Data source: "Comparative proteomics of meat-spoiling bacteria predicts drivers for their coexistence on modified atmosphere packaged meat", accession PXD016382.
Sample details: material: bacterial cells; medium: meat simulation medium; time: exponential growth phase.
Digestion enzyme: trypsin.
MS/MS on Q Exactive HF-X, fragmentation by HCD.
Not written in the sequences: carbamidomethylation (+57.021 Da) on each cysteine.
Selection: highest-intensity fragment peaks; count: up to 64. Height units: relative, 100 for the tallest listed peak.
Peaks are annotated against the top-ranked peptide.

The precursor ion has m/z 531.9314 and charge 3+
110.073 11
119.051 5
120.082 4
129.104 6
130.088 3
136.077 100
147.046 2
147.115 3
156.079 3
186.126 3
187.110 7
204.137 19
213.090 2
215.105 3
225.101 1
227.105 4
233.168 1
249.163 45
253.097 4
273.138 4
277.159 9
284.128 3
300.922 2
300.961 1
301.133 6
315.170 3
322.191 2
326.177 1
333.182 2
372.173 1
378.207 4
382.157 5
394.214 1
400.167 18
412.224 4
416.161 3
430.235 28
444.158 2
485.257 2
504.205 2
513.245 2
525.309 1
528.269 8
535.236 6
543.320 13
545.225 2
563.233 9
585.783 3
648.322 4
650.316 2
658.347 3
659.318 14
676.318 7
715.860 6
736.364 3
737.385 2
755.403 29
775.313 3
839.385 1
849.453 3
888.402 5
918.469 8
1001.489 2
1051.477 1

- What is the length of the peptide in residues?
  13 residues long.

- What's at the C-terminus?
  That is lysine (K).

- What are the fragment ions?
  147.12: y1+ +K
204.14: y2+ +G
333.18: y3+ +E
430.24: y4+ +P
543.32: y5+ +L
658.35: y6+ +D
755.40: y7+ +P
378.21: y7++
918.47: y8+ +Y
528.27: y9++ +H
585.78: y10++ +D
659.32: y11++ +F
715.86: y12++ +L
277.16: b2+ +YL
676.32: b5+ +FDH
839.39: b6+ +Y
129.10: y1-H2O+
130.09: y1-NH3+
186.13: y2-H2O+
187.11: y2-NH3+
315.17: y3-H2O+
412.22: y4-H2O+
525.31: y5-H2O+
737.39: y7-H2O+
650.32: y11-H2O++
249.16: a2+
648.32: a5+
213.09: internal PD
225.10: internal DH-CO
227.11: internal PE
253.10: internal DH
273.14: internal HY-CO
284.13: internal PEG
301.13: internal HY
326.18: internal PDL
400.17: internal FDH
416.16: internal DHY
563.23: internal FDHY
110.07: immonium H
120.08: immonium F
136.08: immonium Y

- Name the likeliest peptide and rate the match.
  YLFDHYPDLPEGK (near certain, 99%)

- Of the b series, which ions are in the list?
  b2, b5 and b6.

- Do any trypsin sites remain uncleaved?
  The peptide contains none.

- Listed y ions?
  y1, y2, y3, y4, y5, y6, y7, y8, y9, y10, y11 and y12.

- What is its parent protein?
  Ribonuclease 3 (rnc, A0AAW9KB63, Carnobacterium maltaromaticum), residues 62 to 74.